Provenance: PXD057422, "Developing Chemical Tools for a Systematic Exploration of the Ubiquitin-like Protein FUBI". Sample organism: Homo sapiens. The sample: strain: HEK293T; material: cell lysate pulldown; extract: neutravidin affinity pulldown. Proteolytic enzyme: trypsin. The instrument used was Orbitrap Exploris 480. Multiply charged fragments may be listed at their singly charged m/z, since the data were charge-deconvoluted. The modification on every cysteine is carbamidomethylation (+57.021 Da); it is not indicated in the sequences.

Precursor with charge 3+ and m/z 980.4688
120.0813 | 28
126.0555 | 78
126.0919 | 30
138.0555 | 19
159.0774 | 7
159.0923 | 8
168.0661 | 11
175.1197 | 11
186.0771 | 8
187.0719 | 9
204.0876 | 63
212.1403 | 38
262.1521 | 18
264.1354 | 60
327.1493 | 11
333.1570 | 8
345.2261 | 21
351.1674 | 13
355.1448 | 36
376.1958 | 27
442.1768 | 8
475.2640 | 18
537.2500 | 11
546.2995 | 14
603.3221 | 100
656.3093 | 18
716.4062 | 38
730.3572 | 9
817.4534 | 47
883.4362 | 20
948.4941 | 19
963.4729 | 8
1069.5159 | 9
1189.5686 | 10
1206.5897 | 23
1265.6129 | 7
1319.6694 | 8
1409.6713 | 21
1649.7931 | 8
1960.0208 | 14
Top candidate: DEPSVAAMVYPFTGDHKQKFYWGHK via the M+1 peak
Probability correct: 0.15
Next best: DEPSVAAMVYPFTGDHKQ[Deamidated]KFYWGHK, probability 0.10
Observed mass: 2938.385 Da (M+1 peak)
Ions assigned, assuming the first:
120.0813 | 28 (immonium F)
126.0555 | 78 (?)
126.0919 | 30 (?)
138.0555 | 19 (?)
159.0774 | 7 (?)
159.0923 | 8 (immonium W)
168.0661 | 11 (?)
175.1197 | 11 (?)
186.0771 | 8 (?)
187.0719 | 9 (?)
204.0876 | 63 (?)
212.1403 | 38 (?)
262.1521 | 18 (?)
264.1354 | 60 (y4^2)
327.1493 | 11 (?)
333.1570 | 8 (?)
345.2261 | 21 (?)
351.1674 | 13 (?)
355.1448 | 36 (?)
376.1958 | 27 (?)
442.1768 | 8 (?)
475.2640 | 18 (?)
537.2500 | 11 (?)
546.2995 | 14 (?)
603.3221 | 100 (?)
656.3093 | 18 (?)
716.4062 | 38 (?)
730.3572 | 9 (?)
817.4534 | 47 (?)
883.4362 | 20 (?)
948.4941 | 19 (?)
963.4729 | 8 (?)
1069.5159 | 9 (y17^2)
1189.5686 | 10 (?)
1206.5897 | 23 (b21^2)
1265.6129 | 7 (?)
1319.6694 | 8 (?)
1409.6713 | 21 (?)
1649.7931 | 8 (?)
1960.0208 | 14 (?)